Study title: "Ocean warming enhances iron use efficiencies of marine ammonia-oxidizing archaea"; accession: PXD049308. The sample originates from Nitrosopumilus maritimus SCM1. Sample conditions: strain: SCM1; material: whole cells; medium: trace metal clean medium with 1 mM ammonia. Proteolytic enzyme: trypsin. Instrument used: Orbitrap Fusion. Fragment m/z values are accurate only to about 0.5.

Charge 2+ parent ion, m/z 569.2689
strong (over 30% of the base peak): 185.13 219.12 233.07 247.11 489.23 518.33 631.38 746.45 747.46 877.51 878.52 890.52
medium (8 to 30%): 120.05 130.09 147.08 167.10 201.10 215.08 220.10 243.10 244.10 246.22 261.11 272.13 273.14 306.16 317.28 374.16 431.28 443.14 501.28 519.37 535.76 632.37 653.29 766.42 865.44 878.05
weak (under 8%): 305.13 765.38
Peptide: EMMDISNAVK [99%]
PTMs: none
Calculated monoisotopic mass: 1136.5206 Da
Intensity explained: 59%
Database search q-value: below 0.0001
Peak labels: [(746.45, "y7+"), (518.33, "y5+"), (877.51, "y8+"), (233.07, "a2+"), (631.38, "y6+"), (747.46, "y7+ isotope"), (489.23, "b4-H2O+"), (632.37, "y6+ isotope"), (261.11, "b2+"), (519.37, "y5+ isotope"), (374.16, "b3-H2O+"), (147.08, "y1+"), (431.28, "y4+"), (501.28, "y5-NH3+"), (243.10, "b2-H2O+"), (130.09, "y1-NH3+"), (246.22, "y2+"), (317.28, "y3+")]